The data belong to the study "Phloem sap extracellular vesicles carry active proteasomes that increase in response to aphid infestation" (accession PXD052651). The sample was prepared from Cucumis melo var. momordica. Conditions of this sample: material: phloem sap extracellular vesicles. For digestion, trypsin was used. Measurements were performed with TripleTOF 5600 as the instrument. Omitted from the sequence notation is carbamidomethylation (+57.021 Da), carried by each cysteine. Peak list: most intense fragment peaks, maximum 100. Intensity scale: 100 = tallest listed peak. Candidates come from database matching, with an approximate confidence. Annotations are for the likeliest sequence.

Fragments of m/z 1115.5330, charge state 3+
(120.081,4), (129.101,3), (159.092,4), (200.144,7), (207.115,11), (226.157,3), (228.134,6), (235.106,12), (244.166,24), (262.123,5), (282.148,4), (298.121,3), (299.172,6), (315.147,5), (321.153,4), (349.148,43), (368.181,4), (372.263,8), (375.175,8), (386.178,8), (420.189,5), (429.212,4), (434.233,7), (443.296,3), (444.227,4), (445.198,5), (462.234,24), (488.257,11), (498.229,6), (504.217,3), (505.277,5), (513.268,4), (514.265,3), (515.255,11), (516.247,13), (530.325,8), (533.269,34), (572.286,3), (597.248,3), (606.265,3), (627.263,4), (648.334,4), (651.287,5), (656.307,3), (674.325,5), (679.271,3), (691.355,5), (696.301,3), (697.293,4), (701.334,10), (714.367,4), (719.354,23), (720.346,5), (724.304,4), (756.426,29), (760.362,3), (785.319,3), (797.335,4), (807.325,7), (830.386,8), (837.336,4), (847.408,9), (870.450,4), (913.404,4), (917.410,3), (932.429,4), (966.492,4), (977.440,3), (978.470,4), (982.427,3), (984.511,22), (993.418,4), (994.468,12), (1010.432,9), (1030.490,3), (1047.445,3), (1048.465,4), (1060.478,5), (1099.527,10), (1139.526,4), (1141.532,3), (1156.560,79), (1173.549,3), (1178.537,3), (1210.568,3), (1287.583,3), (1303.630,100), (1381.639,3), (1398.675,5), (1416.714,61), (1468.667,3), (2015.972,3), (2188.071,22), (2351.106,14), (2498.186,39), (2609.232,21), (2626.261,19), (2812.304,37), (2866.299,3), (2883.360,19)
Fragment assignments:
mz,ion
244.166,y2 +PK
372.263,y3 +K
443.296,y4 +A
530.325,y5 +S
756.426,y7 +PE
984.511,y9 +NN
1099.527,y10 +D
1156.560,y11 +G
1303.630,y12 +F
1416.714,y13 +L
2015.972,y19
2188.071,y21 +GD
2351.106,y22 +Y
2498.186,y23 +F
2626.261,y24 +Q
2812.304,y25 +W
2883.360,y26 +A
235.106,b2 +SF
349.148,b3 +N
462.234,b4 +L
533.269,b5 +A
719.354,b6 +W
847.408,b7 +Q
994.468,b8 +F
129.101,y1-H2O
226.157,y2-H2O
966.492,y9-H2O
1398.675,y13-H2O
2609.232,y24-NH3
2866.299,y26-NH3
444.227,b4-H2O
515.255,b5-H2O
516.247,b5-NH3
701.334,b6-H2O
830.386,b7-NH3
977.440,b8-NH3
1139.526,b9-H2O
207.115,a2
321.153,a3
505.277,a5
691.355,a6
228.134,internal NL
299.172,internal NLA
315.147,internal WQ
513.268,internal PESAK
120.081,F immonium
159.092,W immonium
Proposed peptide: SFNLAWQFYGDNVGETVLFGDNNPESAKPK
Conf.: 0.99
PTMs: none | Formula: C152H218N38O48 | Mass error: -0.4 ppm | Intensity explained: 78% | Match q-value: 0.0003 | Taxon: Cucumis melo | Neutral mass: 3343.577 Da | Order not fixed by the main ion series: S1-F2, G10-D11, N12-V17, P24-E25, P29-K30